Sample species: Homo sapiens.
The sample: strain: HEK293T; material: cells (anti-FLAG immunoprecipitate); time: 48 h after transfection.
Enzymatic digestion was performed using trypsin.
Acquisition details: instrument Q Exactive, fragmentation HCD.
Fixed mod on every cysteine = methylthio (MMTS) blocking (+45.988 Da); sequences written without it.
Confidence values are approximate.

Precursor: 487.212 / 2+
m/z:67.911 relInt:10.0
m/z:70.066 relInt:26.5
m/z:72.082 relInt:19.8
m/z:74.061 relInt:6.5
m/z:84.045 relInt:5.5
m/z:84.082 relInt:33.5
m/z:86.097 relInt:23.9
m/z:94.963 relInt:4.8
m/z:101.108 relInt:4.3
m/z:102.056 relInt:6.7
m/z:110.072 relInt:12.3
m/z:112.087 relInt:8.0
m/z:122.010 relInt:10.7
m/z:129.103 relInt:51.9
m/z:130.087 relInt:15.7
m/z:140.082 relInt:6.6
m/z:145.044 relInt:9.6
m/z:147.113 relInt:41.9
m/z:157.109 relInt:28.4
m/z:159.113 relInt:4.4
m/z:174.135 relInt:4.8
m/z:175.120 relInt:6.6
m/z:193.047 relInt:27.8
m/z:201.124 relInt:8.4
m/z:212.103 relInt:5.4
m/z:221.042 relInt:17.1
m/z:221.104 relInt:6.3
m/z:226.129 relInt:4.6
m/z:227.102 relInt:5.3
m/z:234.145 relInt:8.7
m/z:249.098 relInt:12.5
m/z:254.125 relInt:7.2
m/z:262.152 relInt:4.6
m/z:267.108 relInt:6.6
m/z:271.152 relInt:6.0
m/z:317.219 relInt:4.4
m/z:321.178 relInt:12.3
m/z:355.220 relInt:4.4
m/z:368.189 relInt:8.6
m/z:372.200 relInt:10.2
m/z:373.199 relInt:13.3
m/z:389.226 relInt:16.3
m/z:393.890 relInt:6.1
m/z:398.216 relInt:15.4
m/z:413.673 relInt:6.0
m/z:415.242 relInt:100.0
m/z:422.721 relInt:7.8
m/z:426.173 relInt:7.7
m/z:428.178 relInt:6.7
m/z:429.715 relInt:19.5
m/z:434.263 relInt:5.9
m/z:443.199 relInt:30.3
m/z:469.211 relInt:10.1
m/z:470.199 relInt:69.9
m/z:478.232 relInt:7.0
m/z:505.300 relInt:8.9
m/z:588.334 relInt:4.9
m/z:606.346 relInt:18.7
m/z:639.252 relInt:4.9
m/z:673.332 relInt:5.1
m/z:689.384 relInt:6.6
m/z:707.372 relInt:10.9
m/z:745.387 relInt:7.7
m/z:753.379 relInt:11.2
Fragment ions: 147.113 = y(1) +K, 234.145 = y(2) +S, 321.178 = y(3) +S, 434.263 = y(4) +L, 505.300 = y(5) +A, 606.346 = y(6) +T, 753.379 = y(7) +M[+15.9949], 221.042 = b(2) +CA, 129.103 = y(1)-H2O, 130.087 = y(1)-NH3, 588.334 = y(6)-H2O, 689.384 = y(7)-CH4SO, 368.189 = y(7)-H2O(2+), 122.010 = a(1), 193.047 = a(2), 74.061 = imm(T), 84.082 = imm(K-NH3), 86.097 = imm(L/I), 101.108 = imm(K)
Assignment: CAM[+15.9949]TALSSK
Match probability: 99%
Chemical formula: C37H68N10O14S3 | Calculated mass: 972.4079 Da | Matched intensity: 35% | Bonds covered: 7 of 8 | Source protein: T-complex protein 1 subunit eta (CCT7, Q99832) | Protein positions: 158-166 | Protein's organism: Homo sapiens | Precursor neutral mass: 972.409 Da | Residues whose order the peaks leave open: C1-A2